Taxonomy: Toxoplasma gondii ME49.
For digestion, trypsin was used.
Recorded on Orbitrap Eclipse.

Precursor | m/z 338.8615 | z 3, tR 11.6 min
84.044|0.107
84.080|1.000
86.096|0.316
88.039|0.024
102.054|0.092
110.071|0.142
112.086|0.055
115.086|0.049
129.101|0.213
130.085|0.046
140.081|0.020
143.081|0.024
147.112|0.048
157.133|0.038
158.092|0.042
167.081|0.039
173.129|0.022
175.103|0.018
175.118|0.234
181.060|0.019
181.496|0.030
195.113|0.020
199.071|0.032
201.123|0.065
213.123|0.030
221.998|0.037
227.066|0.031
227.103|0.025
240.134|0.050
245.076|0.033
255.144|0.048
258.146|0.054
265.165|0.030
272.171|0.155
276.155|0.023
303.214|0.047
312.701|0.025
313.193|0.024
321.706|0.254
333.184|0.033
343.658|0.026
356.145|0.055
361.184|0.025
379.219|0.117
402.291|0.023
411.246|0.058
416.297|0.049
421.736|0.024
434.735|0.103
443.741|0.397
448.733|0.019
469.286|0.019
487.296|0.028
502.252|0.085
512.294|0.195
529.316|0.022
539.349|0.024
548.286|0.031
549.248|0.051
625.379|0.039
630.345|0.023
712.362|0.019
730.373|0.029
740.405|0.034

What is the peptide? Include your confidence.
KEDLTRPR (prob. 99%)

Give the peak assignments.
E-H2O immonium 84.044
K-NH3 immonium 84.080
L/I immonium 86.096
D immonium 88.039
E immonium 102.054
R-NH3 immonium 112.086
y(1)-NH3 158.092
y(1) 175.118
int(ED-H2O) 227.066
b(2)-H2O 240.134
int(ED) 245.076
y(2)-NH3 255.144
b(2) 258.146
y(4)^2+ 265.165
y(2) 272.171
y(5)-H2O^2+ 312.701
y(5)-NH3^2+ 313.193
y(5)^2+ 321.706
precursor-NH3^3+ 333.184
b(3)-NH3 356.145
y(6)^2+ 379.219
y(3)-NH3 411.246
y(7)-H2O^2+ 434.735
y(7)^2+ 443.741
y(4)-NH3 512.294
y(4) 529.316
y(5)-NH3 625.379
y(6)-NH3 740.405

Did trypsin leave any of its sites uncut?
1; cleavage was missed after K1.